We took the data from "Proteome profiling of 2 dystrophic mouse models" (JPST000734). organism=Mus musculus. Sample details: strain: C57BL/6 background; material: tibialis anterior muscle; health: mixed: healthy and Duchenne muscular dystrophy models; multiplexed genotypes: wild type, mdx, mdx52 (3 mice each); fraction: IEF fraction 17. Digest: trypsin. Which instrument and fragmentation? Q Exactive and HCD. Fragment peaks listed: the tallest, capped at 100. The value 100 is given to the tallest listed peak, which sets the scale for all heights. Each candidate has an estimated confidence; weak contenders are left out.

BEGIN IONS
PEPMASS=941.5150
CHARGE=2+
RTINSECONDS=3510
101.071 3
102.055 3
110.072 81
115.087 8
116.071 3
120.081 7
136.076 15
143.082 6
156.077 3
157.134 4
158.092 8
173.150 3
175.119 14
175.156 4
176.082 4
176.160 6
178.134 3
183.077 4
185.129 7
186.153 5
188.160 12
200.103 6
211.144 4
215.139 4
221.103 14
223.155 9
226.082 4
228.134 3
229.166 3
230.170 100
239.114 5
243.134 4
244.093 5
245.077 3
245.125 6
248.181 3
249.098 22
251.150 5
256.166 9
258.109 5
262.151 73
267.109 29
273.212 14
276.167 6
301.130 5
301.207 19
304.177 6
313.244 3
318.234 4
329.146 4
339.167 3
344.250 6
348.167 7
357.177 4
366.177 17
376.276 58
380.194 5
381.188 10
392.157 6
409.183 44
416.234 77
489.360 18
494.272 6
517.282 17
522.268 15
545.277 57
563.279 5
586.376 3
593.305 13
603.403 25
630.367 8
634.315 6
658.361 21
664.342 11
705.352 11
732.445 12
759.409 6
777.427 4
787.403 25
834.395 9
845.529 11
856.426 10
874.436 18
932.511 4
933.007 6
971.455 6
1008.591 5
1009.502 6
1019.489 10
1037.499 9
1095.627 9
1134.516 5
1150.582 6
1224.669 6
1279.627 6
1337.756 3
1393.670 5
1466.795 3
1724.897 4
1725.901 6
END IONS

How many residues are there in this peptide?
Residues: 12.

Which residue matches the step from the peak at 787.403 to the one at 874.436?
Here the gap is 87.033, a match for serine (S) with its residue mass of 87.032.

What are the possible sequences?
(+229.16)-ADEIESYLENLK(+229.16) (near certain)

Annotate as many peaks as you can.
230.170 (whole tag), 416.234 (b2+), 376.276 (y1+), 545.277 (b3+), 787.403 (b5+), 603.403 (y3+), 658.361 (b4+), 301.207 (b1+), 489.360 (y2+), 874.436 (b6+), 517.282 (a3+), 136.076 (Imm-Y), 273.212 (a1+), 732.445 (y4+), 845.529 (y5+), 856.426 (b6-H2O+), 1019.489 (b7-H2O+), 1037.499 (b7+), 1095.627 (y7+), 630.367 (a4+), 1224.669 (y8+), 1279.627 (b9+), 1009.502 (a7+), 933.007 (precursor-NH3++), 1150.582 (b8+), 759.409 (a5+), 1393.670 (b10+), 1008.591 (y6+), 357.177 (int. LEN), 932.511 (precursor-H2O++), 1466.795 (y10+), 1337.756 (y9+), 586.376 (y3-NH3+), 339.167 (int. LEN-H2O), 102.055 (Imm-E)

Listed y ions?
y1, y2, y3, y4, y5, y6, y7, y8, y9 and y10.

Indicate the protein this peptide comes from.
Transmembrane protein 87A (Tmem87a, Q8BXN9), residues 98 to 109.

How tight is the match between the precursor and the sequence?
The calculated value is m/z 941.5141, and the resulting error is +0.9 ppm.